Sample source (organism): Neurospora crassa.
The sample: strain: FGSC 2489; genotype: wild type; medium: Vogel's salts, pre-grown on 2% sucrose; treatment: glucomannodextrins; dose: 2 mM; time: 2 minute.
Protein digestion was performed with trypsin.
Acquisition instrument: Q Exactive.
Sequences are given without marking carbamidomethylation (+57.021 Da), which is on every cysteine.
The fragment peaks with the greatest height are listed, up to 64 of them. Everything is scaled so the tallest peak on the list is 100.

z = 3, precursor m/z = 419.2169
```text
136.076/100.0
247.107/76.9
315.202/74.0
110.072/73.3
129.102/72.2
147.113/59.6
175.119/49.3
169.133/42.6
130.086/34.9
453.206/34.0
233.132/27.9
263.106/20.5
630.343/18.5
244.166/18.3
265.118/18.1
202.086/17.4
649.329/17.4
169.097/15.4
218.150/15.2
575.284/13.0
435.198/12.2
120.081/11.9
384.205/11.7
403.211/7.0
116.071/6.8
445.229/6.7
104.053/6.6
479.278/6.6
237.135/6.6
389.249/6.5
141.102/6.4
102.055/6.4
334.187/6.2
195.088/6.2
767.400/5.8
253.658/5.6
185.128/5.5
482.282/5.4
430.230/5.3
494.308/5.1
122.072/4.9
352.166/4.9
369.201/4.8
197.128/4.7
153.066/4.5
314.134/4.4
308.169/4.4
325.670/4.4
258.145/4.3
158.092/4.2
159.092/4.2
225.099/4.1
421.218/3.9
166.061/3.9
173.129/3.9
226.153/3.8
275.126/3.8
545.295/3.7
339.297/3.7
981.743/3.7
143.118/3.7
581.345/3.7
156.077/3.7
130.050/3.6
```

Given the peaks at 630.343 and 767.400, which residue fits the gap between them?
The match is histidine (H): gap 137.057, residue mass 137.059.

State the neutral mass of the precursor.
The m/z less the proton mass (1.00728), all multiplied by 3, is 1254.629 Da.

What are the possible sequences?
EYPVHSIDPAK (confident, 99%)

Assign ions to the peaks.
136.08 [imm Y], 315.20 [y3+], 110.07 [imm H], 129.10 [y1-H2O+], 147.11 [y1+], 169.13 [internal-PV-CO], 130.09 [y1-NH3+], 453.21 [internal-HSID], 630.34 [y6+], 265.12 [a2+], 649.33 [internal-PVHSID], 169.10 [internal-PA], 218.15 [y2+], 384.21 [y7++], 237.14 [internal-VH], 141.10 [internal-PA-CO], 102.06 [a1+], 334.19 [internal-PVH], 767.40 [y7+], 430.23 [y4+], 197.13 [internal-PV], 225.10 [internal-HS], 421.22 [internal-PVHS]

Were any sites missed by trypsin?
No, none.

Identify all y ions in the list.
y1, y2, y3, y4, y6 and y7.

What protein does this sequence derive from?
adenosine kinase (NCU00414, Q7RYP8), residues 386 to 396.

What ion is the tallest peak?
The annotation at m/z 136.076 is imm Y, which stands for the immonium ion of tyrosine.